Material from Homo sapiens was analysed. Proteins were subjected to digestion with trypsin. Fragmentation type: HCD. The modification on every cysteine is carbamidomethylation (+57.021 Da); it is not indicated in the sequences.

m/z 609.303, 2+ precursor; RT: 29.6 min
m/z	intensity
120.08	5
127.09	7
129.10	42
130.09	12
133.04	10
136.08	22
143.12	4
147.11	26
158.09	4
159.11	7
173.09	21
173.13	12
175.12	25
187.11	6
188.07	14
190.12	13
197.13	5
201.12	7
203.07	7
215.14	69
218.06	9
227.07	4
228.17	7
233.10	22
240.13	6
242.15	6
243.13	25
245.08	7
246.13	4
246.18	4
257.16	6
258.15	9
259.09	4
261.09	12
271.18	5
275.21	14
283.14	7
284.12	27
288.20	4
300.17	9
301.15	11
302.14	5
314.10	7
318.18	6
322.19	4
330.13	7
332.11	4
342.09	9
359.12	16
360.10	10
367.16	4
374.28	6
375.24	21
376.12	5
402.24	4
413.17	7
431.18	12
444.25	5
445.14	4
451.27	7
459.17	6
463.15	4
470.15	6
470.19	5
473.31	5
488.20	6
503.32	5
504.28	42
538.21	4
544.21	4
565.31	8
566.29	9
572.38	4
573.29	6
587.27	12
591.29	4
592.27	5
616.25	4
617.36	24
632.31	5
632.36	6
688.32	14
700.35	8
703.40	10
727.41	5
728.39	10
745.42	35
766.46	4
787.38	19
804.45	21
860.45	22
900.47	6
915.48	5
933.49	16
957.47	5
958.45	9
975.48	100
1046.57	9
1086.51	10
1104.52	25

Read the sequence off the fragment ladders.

The precursor ion (m/z 609.303, charge 2+) has a neutral mass of 1216.591 Da.

The y series is read from the C-terminus and starts from water plus a proton (19.018):
y1 175.12: +156.10 = R
y2 288.20: +113.08 = L/I
y3 375.24: +87.04 = S
y4 504.28: +129.04 = E
y5 617.36: +113.08 = L/I
y6 745.42: +128.06 = Q
y7 860.45: +115.03 = D
y8 975.48: +115.03 = a mass that would fit D
y9 1104.52: +129.04 = E
The whole peptide (MH+) lies 113.08 above the last y ion, matching L/I

Result: LE<115.03>DQLESLR, incomplete where a mass is shown. Leu and Ile weigh the same, so both are written L.

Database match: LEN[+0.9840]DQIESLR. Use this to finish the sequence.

- N[+0.9840]: calculated 115.027, observed 115.03
Whole peptide: calculated 1216.594 Da, measured 1216.591.

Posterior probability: 99%
What each peak is:
- y1 +R, 175.12
- y2 +L, 288.20
- y3 +S, 375.24
- y4 +E, 504.28
- y5 +I, 617.36
- y6 +Q, 745.42
- y7 +D, 860.45
- y8 +N[+0.9840], 975.48
- y9 +E, 1104.52
- b2 +LE, 243.13
- y1-NH3, 158.09
- y2-NH3, 271.18
- y6-H2O, 727.41
- y6-NH3, 728.39
- y8-H2O, 957.47
- y8-NH3, 958.45
- y9-H2O, 1086.51
- a2, 215.14
- int(EN[+0.9840]D-H2O), 342.09
- int(N[+0.9840]DQ), 359.12
- int(EN[+0.9840]D), 360.10